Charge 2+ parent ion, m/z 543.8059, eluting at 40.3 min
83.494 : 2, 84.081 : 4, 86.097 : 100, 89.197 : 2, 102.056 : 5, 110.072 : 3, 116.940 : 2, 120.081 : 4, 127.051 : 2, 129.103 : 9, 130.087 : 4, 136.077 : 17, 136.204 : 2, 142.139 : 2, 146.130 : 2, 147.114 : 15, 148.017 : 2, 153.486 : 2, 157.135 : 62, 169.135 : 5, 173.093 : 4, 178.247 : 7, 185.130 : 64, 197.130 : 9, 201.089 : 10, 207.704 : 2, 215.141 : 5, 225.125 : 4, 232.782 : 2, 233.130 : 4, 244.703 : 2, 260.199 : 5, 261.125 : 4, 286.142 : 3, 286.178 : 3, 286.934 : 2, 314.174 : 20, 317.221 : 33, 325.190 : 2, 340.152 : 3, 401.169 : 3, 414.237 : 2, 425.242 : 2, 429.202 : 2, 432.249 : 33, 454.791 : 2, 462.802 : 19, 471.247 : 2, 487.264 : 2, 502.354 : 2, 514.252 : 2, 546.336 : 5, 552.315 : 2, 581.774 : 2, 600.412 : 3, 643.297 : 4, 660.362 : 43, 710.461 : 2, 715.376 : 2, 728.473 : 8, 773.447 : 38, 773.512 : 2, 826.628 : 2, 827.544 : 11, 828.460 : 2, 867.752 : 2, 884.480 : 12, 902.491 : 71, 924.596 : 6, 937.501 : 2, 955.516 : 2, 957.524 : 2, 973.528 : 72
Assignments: 147.114 (y1) | 260.199 (y2) | 773.447 (y7) | 902.491 (y8) | 185.130 (b2) | 314.174 (b3) | 429.202 (b4) | 129.103 (y1-H2O) | 130.087 (y1-NH3) | 884.480 (y8-H2O) | 157.135 (a2) | 286.178 (a3) | 286.142 (DIG internal) | 471.247 (LEDI internal) | 84.081 (immonium K-NH3) | 86.097 (immonium L/I) | 102.056 (immonium E)
Sequence: ALEDIGLDIK, medium / LAEDIGLDIK, very low / ALEDILGDIK, very low
The order of two neighbouring residues is in doubt.
Precursor neutral mass: 1085.597 Da
Apparently also in the isolation window: YPVQLNILK, charge 2, m/z 544.33; its peaks: 261.125 (b2) | 600.412 (y5) | 728.473 (y6) | 827.544 (y7) | 924.596 (y8)

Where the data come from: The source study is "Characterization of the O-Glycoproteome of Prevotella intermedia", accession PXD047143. The sample comes from Prevotella intermedia ATCC 25611 = DSM 20706. Sample conditions: strain: ATCC 25611. Digested with trypsin. The mass spectrometer was Orbitrap Fusion Lumos.